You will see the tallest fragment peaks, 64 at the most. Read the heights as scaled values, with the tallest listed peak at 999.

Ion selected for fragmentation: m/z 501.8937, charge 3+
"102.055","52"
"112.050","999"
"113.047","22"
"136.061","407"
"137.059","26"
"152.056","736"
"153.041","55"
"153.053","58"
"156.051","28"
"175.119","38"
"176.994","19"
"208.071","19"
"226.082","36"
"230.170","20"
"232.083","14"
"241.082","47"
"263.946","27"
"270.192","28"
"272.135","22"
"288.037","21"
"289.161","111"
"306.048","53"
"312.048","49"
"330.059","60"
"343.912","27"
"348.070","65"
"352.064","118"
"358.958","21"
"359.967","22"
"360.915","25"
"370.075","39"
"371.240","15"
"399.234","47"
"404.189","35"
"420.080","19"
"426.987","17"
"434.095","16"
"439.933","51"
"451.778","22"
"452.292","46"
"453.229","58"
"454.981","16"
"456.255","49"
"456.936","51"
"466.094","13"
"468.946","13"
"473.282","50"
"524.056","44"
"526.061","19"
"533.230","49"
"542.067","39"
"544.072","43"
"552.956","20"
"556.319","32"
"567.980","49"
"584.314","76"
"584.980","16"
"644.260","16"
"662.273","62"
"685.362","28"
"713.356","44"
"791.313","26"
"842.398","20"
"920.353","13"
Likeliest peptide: RLEGQEEEEDNR
Estimated probability: 0.90
Modified residues: none | Calculated mass: 1502.6597 Da | Precursor mass error: -0.3 ppm | Source protein: Chromogranin-A (CHGA, P10645) | Residues the ladder does not order: R1-L2
Annotation: 289.161: y2, 584.314: b5, 662.273: y5, 102.055: E immonium, 533.230: y4, 456.255: b4, 399.234: b3, 713.356: b6, 175.119: y1, 404.189: y3, 556.319: a5, 685.362: a6, 270.192: b2, 791.313: y6, 272.135: y2-NH3, 842.398: b7, 644.260: y5-H2O, 371.240: a3, 920.353: y7

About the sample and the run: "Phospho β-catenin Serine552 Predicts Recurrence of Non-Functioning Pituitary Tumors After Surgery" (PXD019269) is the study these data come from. Sample species: Homo sapiens. The sample: material: pituitary tumour tissue; clinical group: non-functioning pituitary tumour; extract: TiO2 phosphopeptide enrichment; tmt channels: non-invasive/non-recurrent (126), invasive (127, 129), recurrent (130); fraction: bRPLC fraction 5. The peptides result from digestion with trypsin. Fragment spectra were generated by HCD and measured on LTQ Orbitrap.